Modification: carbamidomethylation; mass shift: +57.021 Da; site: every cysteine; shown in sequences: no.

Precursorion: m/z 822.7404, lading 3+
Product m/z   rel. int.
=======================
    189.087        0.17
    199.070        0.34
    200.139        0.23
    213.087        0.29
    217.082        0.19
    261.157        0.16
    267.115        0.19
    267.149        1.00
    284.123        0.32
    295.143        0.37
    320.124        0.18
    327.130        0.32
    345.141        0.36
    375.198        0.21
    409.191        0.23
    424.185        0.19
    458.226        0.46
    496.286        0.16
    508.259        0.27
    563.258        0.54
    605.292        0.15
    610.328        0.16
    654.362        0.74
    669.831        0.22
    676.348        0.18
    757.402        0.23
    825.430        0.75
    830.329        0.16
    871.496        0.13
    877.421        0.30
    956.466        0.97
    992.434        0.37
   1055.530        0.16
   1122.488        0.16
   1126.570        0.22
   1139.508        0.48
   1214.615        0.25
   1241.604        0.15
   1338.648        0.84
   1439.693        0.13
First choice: DTQLFKPNGVNIFDSNLGMNNK (0.99)
Modifications: none
Chemical formula: C107H168N30O35S
Monoisotopic mass: 2465.2009 Da
Precursor error: -0.6 ppm
Explained intensity: 36%
Order not shown by the fragments: D1-T2, K6-N11, S15-N16, G18-M19, N21-K22
Assigned peaks:
- 189.087: a2
- 199.070: b2-18
- 217.082: b2
- 261.157: y2
- 327.130: b3-18
- 345.141: b3
- 375.198: y3
- 458.226: b4
- 563.258: y5
- 605.292: b5
- 676.348: y6
- 877.421: y8
- 992.434: y9
- 1122.488: y10-17
- 1139.508: y10
- 1214.615: b11

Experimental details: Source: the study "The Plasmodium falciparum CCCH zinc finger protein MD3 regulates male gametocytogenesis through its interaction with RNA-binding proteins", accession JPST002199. Sample conditions: organism: Plasmodium falciparum. The proteins were cleaved with trypsin. The peptide ions were fragmented by HCD.